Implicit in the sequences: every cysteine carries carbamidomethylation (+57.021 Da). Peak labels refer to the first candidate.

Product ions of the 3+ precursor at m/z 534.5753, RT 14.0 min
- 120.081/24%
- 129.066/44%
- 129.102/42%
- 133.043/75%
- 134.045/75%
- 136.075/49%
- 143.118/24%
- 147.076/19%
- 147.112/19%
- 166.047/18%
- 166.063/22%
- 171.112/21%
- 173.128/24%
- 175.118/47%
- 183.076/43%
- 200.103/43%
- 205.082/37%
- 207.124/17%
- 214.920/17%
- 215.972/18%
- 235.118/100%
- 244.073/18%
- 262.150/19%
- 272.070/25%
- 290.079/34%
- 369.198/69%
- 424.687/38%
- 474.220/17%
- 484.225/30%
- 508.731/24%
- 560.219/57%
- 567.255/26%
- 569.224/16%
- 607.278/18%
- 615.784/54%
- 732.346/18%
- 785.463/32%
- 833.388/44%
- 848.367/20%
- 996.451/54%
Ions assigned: 369.198 is y3, 615.784 is y10++, 996.451 is y8, 136.075 is immonium Y, 175.118 is y1, 833.388 is y7, 183.076 is b2-NH3, 200.103 is b2, 484.225 is y4, 567.255 is y9++, 120.081 is immonium F, 732.346 is y6
Best match: AQGDPHYTTFDGHR, secure, 99%
PTMs: none; Molecular formula: C69H96N22O23; Monoisotopic mass: 1600.7019 Da; Precursor error: +1.4 ppm; Cleavages seen: 9 of 13; Order not shown by the fragments: A1-Q2, G3-D4, T9-F10, G12-H13

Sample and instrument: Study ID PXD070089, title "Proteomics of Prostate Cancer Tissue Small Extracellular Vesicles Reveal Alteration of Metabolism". Organism of origin: Mus musculus. Sample details: material: prostate tissue small extracellular vesicles; extract: ultracentrifugation with iodixanol density cushion. Protease: trypsin. Setup: Q Exactive HF, HCD.